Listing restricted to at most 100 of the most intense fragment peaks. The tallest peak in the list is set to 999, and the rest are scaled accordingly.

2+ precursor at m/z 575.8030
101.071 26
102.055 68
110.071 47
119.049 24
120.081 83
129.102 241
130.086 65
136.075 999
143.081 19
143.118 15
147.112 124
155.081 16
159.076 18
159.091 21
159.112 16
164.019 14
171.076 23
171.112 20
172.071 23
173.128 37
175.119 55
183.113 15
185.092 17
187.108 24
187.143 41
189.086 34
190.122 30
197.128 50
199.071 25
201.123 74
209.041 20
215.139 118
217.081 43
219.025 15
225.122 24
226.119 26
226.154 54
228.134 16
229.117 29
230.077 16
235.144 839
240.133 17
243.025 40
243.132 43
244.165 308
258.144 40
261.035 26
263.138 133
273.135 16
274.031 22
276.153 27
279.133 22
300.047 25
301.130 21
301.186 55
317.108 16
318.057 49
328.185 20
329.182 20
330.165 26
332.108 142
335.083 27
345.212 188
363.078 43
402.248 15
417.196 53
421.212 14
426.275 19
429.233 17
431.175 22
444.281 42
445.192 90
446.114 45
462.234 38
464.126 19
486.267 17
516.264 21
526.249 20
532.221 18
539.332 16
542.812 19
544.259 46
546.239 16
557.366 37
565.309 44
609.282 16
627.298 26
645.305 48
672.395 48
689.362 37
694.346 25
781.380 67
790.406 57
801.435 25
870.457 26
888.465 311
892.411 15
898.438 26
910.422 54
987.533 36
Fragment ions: imm. E = 102.055, y1-H2O = 129.102, y1-NH3 = 130.086, imm. Y = 136.075, y1 = 147.112, int. VS-CO = 159.112, int. VT-CO = 173.128, int. VT-H2O = 183.113, int. VS = 187.108, int. SE-CO = 189.086, int. SE-H2O = 199.071, int. VT = 201.123, int. SE = 217.081, y2-H2O = 226.154, int. DI = 229.117, a2 = 235.144, y2 = 244.165, b2 = 263.138, y3-NH3 = 328.185, int. SED = 332.108, y3 = 345.212, y4-H2O = 426.275, int. DIVT = 429.233, int. VSED = 431.175, y4 = 444.281, int. SEDI = 445.192, y5 = 557.366, y6 = 672.395, y7 = 801.435, y8-H2O = 870.457, y8 = 888.465, y9 = 987.533
Shortlist:
1. YVSEDIVTPK (secure, 99%)
Precursor mass error: -0.3 ppm; Intensity explained: 67%; Residues the ladder does not order: none

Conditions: The sample was taken from Drosophila melanogaster. The peptides come from proteins digested with trypsin. The measurements used Q Exactive as the mass spectrometer and HCD for fragmentation.